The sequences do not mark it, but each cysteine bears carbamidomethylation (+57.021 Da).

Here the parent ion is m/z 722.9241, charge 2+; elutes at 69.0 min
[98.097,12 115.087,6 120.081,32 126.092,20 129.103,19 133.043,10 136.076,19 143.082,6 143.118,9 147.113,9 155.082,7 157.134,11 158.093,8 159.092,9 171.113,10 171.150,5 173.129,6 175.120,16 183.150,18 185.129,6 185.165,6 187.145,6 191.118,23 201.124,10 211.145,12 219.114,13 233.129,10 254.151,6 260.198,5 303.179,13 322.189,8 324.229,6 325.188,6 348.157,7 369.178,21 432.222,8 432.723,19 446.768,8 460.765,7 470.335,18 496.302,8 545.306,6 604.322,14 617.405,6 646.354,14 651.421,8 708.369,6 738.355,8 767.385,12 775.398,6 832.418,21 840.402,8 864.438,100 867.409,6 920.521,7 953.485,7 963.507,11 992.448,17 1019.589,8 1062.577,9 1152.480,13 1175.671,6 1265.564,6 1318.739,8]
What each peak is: y1 147.113, y2 260.198, y4 470.335, y5 617.405, y10 1175.671, b2 171.113, y1-H2O 129.103, a2 143.118, imm F 120.081
Suggested sequence: IGVTTENIFPIIK
Reliability: good
Close rivals: none
Modifications: none
Molecular formula: C68H113N15O19
Calculated monoisotopic mass: 1443.8337 Da
Precursor mass error: -0.0 ppm
Share of listed intensity explained: 15%
Cleavages seen: 6 of 12
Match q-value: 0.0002
Order not fixed by the main ion series: I1-G2, T4-I8, P10-I11

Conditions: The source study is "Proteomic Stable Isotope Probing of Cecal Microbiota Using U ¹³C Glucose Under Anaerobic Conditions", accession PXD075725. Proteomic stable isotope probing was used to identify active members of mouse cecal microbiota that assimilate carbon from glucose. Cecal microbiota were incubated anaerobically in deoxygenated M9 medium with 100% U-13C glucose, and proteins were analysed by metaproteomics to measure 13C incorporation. Sample details: organism: mouse cecal microbiota; treatment: 100% U-13C glucose labelling; medium: deoxygenated M9 medium with 0.3 g/L sodium thioglycolate; setting: anaerobic incubation. Protease used: trypsin. Spectra were recorded on Orbitrap Fusion Lumos using HCD fragmentation.